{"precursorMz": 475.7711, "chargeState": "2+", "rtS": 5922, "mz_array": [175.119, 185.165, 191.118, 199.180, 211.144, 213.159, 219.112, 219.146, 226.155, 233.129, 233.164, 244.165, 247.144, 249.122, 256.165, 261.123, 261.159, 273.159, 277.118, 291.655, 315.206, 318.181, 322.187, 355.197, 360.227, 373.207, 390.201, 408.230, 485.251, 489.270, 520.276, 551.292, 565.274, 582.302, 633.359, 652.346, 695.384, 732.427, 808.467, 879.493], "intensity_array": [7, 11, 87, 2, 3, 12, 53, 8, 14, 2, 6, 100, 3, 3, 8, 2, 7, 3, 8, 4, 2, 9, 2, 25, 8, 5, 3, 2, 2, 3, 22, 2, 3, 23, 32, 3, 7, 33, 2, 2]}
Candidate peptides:
1. AFVLFEPK 99%
Modifications: none; Formula: C48H71N9O11; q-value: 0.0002; Neutral mass: 949.528 Da
Fragment annotation: 244.165 is y2; 373.207 is y3; 520.276 is y4; 633.359 is y5; 732.427 is y6; 879.493 is y7; 219.112 is b2; 318.181 is b3; 226.155 is y2-H2O; 355.197 is y3-H2O; 191.118 is a2; 185.165 is internal VL-CO; 213.159 is internal VL; 233.164 is internal LF-CO; 247.144 is internal FV; 249.122 is internal FE-CO; 261.159 is internal LF; 277.118 is internal FE; 360.227 is internal FVL; 390.201 is internal LFE; 489.270 is internal VLFE

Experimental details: Organisms in this study: Alteromonas macleodii and Ruegeria pomeroyi DSS-3. Conditions of this sample: strain: DSS-3; material: cells; medium: acetate. The digest was prepared with trypsin. Instrument | Orbitrap Fusion.